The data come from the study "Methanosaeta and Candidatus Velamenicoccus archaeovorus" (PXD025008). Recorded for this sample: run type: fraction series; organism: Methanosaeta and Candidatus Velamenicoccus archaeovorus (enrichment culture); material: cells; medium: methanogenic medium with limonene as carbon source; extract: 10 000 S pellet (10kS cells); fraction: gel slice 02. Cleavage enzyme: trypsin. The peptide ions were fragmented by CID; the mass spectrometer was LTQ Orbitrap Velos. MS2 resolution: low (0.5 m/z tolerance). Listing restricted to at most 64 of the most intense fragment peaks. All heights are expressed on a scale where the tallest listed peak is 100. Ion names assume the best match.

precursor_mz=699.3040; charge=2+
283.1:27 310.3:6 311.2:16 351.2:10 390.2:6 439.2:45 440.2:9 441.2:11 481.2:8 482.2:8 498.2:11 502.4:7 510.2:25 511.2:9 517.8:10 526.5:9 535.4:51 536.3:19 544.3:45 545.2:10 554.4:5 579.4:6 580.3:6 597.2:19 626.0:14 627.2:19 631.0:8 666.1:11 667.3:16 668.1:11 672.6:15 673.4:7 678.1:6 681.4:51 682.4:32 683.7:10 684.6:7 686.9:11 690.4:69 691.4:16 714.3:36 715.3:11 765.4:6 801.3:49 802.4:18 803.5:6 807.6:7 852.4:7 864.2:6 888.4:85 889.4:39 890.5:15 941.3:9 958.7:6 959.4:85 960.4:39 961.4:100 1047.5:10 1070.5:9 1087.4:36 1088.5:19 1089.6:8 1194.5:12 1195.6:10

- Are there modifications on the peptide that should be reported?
  Modified: yes (oxidation on M9).

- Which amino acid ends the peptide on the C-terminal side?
  It is lysine (K).

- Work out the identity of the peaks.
  351.2: y3
498.2: y4
627.2: y5
714.3: y6
801.3: y7
888.4: y8
959.4: y9
1087.4: y10
544.3: y10^2
626.0: y11^2
311.2: b2
439.2: b3
510.2: b4
597.2: b5
1047.5: b9
1194.5: b10
481.2: y4-NH3
1070.5: y10-NH3
579.4: b5-H2O
667.3: b6-NH3
283.1: a2
482.2: a4
690.4: precursor-H2O^2
440.2: b3 13C
511.2: b4 13C
715.3: y6 13C
802.4: y7 13C
889.4: y8 13C
960.4: y9 13C
1088.5: y10 13C
1195.6: b10 13C

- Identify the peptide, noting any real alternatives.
  FYQASSSEM[Oxidation]FGK
Certainty: 99%

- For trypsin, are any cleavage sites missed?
  No site was missed.

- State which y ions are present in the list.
  y3, y4, y5, y6, y7, y8, y9, y10 and y11.